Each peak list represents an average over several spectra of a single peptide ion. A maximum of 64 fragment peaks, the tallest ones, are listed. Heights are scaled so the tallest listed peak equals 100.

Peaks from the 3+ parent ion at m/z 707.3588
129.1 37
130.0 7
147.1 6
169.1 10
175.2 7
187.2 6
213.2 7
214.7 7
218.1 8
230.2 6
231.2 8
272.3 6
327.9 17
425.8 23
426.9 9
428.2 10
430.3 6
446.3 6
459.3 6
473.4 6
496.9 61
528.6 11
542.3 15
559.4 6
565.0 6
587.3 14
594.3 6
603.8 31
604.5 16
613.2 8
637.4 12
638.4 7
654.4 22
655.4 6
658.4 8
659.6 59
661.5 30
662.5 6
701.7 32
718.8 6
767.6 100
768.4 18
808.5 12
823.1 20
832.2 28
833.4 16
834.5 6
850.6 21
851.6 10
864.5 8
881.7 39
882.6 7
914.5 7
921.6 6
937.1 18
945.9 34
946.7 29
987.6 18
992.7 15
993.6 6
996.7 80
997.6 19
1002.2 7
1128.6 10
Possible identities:
  KTEVEPDDVDAAPVPERPR	very high
Modifications: none
Chemical formula: C90H146N26O33
Calculated mass: 2119.0546 Da
Explained intensity: 66%
Identified fragments: 175.2 = y1; 213.2 = b2-NH3; 214.7 = y3(2+); 230.2 = b2; 272.3 = y2; 327.9 = y5(2+); 425.8 = y7(2+); 428.2 = y3; 430.3 = a4; 496.9 = y9(2+); 559.4 = a5; 565.0 = b10(2+); 587.3 = b5; 603.8 = y11(2+); 637.4 = y5-NH3; 654.4 = y5; 655.4 = y5 isotope; 661.5 = y12(2+); 701.7 = parent-H2O(3+); 767.6 = y14(2+); 823.1 = y15-H2O(2+); 832.2 = y15(2+); 850.6 = y7; 851.6 = y7 isotope; 881.7 = y16(2+); 914.5 = b8; 921.6 = y8; 937.1 = y17-H2O(2+); 945.9 = y17(2+); 987.6 = y18-H2O(2+); 992.7 = y9; 993.6 = y9 isotope; 996.7 = y18(2+); 1128.6 = b10

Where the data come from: The sample analysed here came from Zea mays. Fragmentation | HCD. Fragment masses are of low resolution, good to about 0.5 m/z.